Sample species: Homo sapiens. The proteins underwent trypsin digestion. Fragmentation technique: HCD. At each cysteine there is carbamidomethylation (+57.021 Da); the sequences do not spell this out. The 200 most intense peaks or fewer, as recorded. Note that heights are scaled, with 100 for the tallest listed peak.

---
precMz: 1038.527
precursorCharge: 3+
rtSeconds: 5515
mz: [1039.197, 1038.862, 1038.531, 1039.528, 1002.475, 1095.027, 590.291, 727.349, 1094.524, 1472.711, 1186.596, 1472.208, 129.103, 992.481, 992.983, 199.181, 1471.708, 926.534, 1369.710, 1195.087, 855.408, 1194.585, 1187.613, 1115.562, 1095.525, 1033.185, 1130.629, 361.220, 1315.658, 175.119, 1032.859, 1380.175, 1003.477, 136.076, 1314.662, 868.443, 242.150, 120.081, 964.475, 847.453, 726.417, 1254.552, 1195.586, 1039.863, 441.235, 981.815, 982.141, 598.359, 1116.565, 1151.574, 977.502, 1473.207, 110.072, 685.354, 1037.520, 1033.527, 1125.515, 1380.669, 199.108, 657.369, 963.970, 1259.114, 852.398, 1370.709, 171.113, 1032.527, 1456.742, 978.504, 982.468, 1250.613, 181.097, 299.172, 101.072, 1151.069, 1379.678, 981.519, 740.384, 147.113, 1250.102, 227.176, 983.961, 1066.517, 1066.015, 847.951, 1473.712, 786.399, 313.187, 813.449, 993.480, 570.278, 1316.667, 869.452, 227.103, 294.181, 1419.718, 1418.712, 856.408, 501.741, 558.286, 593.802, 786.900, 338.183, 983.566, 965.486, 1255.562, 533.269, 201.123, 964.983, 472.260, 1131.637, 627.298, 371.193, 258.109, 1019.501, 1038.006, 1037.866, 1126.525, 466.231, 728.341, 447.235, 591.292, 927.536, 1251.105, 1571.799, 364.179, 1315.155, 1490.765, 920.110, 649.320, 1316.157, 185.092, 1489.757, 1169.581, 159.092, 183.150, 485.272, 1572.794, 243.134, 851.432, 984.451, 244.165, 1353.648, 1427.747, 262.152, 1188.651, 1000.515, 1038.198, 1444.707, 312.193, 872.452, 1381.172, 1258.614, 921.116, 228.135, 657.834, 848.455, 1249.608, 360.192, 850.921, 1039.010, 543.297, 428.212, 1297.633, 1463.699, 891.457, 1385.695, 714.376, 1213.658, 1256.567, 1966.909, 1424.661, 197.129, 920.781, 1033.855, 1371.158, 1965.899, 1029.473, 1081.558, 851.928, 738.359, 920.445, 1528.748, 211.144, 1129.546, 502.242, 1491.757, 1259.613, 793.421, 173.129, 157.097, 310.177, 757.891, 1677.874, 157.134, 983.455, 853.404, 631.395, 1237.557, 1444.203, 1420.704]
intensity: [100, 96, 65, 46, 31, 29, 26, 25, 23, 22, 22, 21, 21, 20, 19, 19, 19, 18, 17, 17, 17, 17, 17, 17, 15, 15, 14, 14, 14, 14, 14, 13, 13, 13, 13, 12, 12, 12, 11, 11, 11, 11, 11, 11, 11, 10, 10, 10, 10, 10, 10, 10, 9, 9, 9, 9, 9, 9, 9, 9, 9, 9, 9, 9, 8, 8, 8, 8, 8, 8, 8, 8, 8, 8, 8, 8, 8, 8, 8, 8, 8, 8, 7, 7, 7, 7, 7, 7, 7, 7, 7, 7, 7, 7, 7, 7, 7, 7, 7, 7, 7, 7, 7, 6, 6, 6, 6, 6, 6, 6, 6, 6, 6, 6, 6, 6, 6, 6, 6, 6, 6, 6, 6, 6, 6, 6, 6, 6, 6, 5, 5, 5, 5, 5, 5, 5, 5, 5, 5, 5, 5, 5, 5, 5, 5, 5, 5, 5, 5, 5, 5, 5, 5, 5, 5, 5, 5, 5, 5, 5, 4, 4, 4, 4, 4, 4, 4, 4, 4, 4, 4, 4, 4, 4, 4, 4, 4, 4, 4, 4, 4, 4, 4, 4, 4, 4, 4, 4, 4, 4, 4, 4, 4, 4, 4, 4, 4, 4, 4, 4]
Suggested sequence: KVQELQSLGFGPEEGSLQALFQHGGDVSR (99%)
Modified residues: none; Elemental formula: C136H213N39O45; Monoisotopic mass: 3112.5578 Da; Explained intensity: 62%; Backbone bonds with an ion: 24 of 28; Protein match: E3 ubiquitin-protein ligase RNF31 (RNF31, Q96EP0); Protein's organism: Homo sapiens
Marked peaks: 101.072 = Imm-Q, 110.072 = Imm-H, 120.081 = Imm-F, 171.113 = LG internal, 173.129 = SL-CO internal, 175.119 = y1, 199.108 = PE-CO internal, 201.123 = SL internal, 211.144 = b2-NH3, 227.103 = PE internal, 228.135 = VQ internal, 242.150 = LQ internal, 243.134 = EL internal, 258.109 = QE internal, 262.152 = y2, 313.187 = LQA internal, 361.220 = y3, 364.179 = y7++, 371.193 = QEL internal, 428.212 = y8++, 485.272 = b4, 501.741 = y9++, 502.242 = y9++ 13C, 533.269 = y5, 558.286 = y10++, 590.291 = y6, 591.292 = y6 13C, 593.802 = y11++, 598.359 = b5, 649.320 = y12-NH3++, 657.834 = y12++, 714.376 = y13++, 726.417 = b6, 727.349 = y7, 757.891 = y14++, 786.399 = y15++, 786.900 = y15++ 13C, 813.449 = b7, 850.921 = y16++, 855.408 = y8, 856.408 = y8 13C, 891.457 = b17-H2O++, 926.534 = b8, 927.536 = b8 13C, 963.970 = y18++, 964.475 = y18++ 13C, 964.983 = y18++ 13C2, 965.486 = y18++ 13C3, 983.961 = y19-NH3++, 992.481 = y19++, 992.983 = y19++ 13C, 993.480 = y19++ 13C2, 1002.475 = y9, 1003.477 = y9 13C, 1032.527 = precursor-H2O+++, 1032.859 = precursor-H2O+++ 13C, 1033.185 = precursor-H2O+++ 13C2, 1033.527 = precursor-H2O+++ 13C3, 1038.531 = precursor+++, 1038.862 = precursor+++ 13C, 1039.197 = precursor+++ 13C2, 1039.528 = precursor+++ 13C3, 1066.015 = y20++, 1066.517 = y20++ 13C, 1094.524 = y21++, 1095.027 = y21++ 13C, 1095.525 = y21++ 13C2, 1115.562 = y10, 1116.565 = y10 13C, 1130.629 = b10, 1131.637 = b10 13C, 1151.069 = y22++, 1151.574 = y22++ 13C, 1169.581 = y11-NH3, 1186.596 = y11, 1194.585 = y23++, 1195.087 = y23++ 13C, 1195.586 = y23++ 13C2, 1249.608 = y24-H2O++, 1250.102 = y24-H2O++ 13C, 1250.613 = y24-H2O++ 13C2, 1251.105 = y24-H2O++ 13C3, 1258.614 = y24++, 1259.114 = y24++ 13C, 1259.613 = y24++ 13C2, 1297.633 = y12-NH3, 1314.662 = y12, 1315.658 = y12 13C, 1316.667 = y12 13C2, 1371.158 = y26-NH3++, 1379.678 = y26++, 1380.175 = y26++ 13C, 1380.669 = y26++ 13C2, 1381.172 = y26++ 13C3, 1427.747 = y13, 1571.799 = y15, 1572.794 = y15 13C